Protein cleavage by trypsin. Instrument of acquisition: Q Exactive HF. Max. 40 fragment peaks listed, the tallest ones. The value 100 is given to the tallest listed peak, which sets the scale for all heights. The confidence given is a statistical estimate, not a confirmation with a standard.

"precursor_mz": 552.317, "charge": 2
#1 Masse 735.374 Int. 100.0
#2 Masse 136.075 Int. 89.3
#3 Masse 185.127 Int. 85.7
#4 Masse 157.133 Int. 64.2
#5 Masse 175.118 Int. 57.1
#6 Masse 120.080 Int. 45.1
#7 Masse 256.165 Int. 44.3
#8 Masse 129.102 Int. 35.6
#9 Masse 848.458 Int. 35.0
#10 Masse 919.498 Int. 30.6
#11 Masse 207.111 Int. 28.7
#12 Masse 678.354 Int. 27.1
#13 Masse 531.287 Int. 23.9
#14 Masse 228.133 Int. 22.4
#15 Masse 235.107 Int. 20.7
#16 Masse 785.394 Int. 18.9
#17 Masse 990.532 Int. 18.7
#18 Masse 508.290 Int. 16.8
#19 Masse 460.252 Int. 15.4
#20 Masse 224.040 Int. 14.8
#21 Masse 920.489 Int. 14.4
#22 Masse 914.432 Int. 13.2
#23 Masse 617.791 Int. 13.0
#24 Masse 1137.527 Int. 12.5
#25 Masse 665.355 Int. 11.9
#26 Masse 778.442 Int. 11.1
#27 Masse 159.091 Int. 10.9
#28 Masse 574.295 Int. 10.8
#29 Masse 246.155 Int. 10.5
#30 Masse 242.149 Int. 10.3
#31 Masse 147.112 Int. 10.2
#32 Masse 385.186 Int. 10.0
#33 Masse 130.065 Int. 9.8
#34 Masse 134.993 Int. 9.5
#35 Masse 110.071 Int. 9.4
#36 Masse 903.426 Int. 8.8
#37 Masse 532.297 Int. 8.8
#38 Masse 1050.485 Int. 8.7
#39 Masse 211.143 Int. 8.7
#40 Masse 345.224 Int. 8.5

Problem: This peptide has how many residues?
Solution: 11 residues in total.

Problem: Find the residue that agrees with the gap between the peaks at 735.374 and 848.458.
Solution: The difference is 113.084, which corresponds to leucine or isoleucine (L/I), residue mass 113.084.

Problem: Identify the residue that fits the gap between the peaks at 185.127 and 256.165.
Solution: The match is alanine (A): gap 71.038, residue mass 71.037.

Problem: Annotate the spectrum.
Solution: 120.080 Imm-F, 157.133 a2, 175.118 y1, 185.127 b2, 242.149 internal ALG, 256.165 b3, 460.252 y4, 531.287 y5, 678.354 y6, 735.374 y7, 848.458 y8, 919.498 y9, 990.532 y10

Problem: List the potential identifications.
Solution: LAALGFAAVDR
How sure: very likely, 90%
Next best: none in contention

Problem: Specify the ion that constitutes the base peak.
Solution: You are looking at y7 at m/z 735.374, which corresponds to the last 7 residues (GFAAVDR), charge 1+.